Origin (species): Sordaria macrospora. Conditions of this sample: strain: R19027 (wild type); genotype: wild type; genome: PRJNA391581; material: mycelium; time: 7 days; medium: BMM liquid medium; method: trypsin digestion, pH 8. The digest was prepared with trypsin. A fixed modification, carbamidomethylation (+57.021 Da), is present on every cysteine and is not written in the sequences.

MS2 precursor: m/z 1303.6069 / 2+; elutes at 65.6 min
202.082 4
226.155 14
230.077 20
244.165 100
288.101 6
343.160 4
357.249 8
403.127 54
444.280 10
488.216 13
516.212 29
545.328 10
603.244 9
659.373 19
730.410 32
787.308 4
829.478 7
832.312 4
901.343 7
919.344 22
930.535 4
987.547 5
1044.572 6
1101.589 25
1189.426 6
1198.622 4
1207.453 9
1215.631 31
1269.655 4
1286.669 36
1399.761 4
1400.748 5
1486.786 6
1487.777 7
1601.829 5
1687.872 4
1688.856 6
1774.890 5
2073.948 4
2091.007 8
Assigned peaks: 202.082 is internal-NS, 226.155 is y_2-H2O, 230.077 is internal-ND, 244.165 is y_2, 288.101 is b_2, 343.160 is internal-NDI, 357.249 is y_3, 403.127 is b_3, 444.280 is y_4, 488.216 is a_4, 516.212 is b_4, 545.328 is y_5, 603.244 is b_5, 659.373 is y_6, 730.410 is y_7, 829.478 is y_8, 832.312 is b_7, 901.343 is b_8-H2O, 919.344 is b_8, 987.547 is y_10, 1044.572 is y_11, 1101.589 is y_12, 1207.453 is b_11, 1215.631 is y_13, 1286.669 is y_14, 1399.761 is y_15, 1486.786 is y_16, 1487.777 is y_16 isotope, 1687.872 is y_18, 1774.890 is y_19, 2091.007 is y_22
What it could be:
1. (ac)-MNDISDNSSNSLANGGGTVANTSIPK, confident
Theoretical neutral mass: 2605.1926 Da | Error: +2.6 ppm | Matched intensity: 92% | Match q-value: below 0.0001 | Source protein: 1,4-alpha-glucan-branching enzyme (SMACR_04163, A0A8S8ZS78) | Protein positions: 1-26 | Precursor neutral mass: 2605.199 Da | Residues the ladder does not order: M1-N2, D6-N7, S9-N10, G17-T18, P25-K26